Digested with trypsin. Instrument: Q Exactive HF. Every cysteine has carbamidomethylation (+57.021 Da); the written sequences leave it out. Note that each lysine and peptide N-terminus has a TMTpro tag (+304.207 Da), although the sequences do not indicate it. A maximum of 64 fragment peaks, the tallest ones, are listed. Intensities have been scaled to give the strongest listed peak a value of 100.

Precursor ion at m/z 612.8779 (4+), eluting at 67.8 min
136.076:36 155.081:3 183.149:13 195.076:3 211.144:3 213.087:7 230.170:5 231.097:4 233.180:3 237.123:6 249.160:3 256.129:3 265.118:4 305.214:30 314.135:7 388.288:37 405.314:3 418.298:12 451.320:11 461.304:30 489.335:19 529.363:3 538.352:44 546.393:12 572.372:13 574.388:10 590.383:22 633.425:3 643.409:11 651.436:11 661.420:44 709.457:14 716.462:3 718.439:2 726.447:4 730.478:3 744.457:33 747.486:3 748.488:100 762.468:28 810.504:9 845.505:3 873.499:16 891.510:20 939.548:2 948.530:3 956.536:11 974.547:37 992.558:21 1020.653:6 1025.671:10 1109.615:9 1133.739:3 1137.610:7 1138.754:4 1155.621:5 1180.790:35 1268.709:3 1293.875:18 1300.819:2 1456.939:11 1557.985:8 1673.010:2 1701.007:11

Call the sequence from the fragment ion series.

The precursor at m/z 612.8779 with charge 4+ has a neutral mass of 2447.482 Da.

y series, C-terminal end first, starting from the mass of water plus a proton (19.018):
y1 451.320: +432.302 = K(+304.21)
y2 538.352: +87.032 = S
y3 651.436: +113.084 = L/I
y4 748.488: +97.052 = P
y5 1180.790: +432.302 = K(+304.21)
y6 1293.875: +113.085 = L/I
y7 1456.939: +163.064 = Y
y8 1557.985: +101.046 = T
Delta mass, final y ion to intact peptide (MH+): 890.50 = an unassigned stretch

b ladder (N-terminus first), start = proton (1.007):
b1 418.298: +417.291 = L/I with the terminal +304.21
b2 489.335: +71.037 = A
b3 590.383: +101.048 = T
b4 661.420: +71.037 = A
b5 762.468: +101.048 = T
b6 891.510: +129.042 = E
b7 992.558: +101.048 = T
b8 1155.621: +163.063 = Y
b9 1268.709: +113.088 = L/I
b10 1701.007: +432.298 = K(+304.21)

The peptide LATATETYIKPISK is the match, with a theoretical mass of 2447.482 Da. Caveat: nothing in these steps tells L from I.

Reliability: 99%
Peak labels: y4+ 748.488 | b4+ 661.420 | y2+ 538.352 | b7-H2O+ 974.547 | imm. Y 136.076 | y5+ 1180.790 | b5-H2O+ 744.457 | tag ion 305.214 | b5+ 762.468 | b3+ 590.383 | b7+ 992.558 | b6+ 891.510 | b2+ 489.335 | y6+ 1293.875 | b6-H2O+ 873.499 | internal-YIK 709.457 | b3-H2O+ 572.372 | internal-PI-CO 183.149 | b1+ 418.298 | internal-IK 546.393 | y3+ 651.436 | b10+ 1701.007 | b4-H2O+ 643.409 | y7+ 1456.939 | y1+ 451.320 | internal-TYIK 810.504 | y8+ 1557.985 | internal-TE-H2O 213.087 | b8-H2O+ 1137.610 | internal-TY-CO 237.123 | b8+ 1155.621 | internal-TE 231.097 | internal-TY 265.118 | internal-PI 211.144 | y3-H2O+ 633.425 | y4-H2O+ 730.478 | b9+ 1268.709 | a10+ 1673.010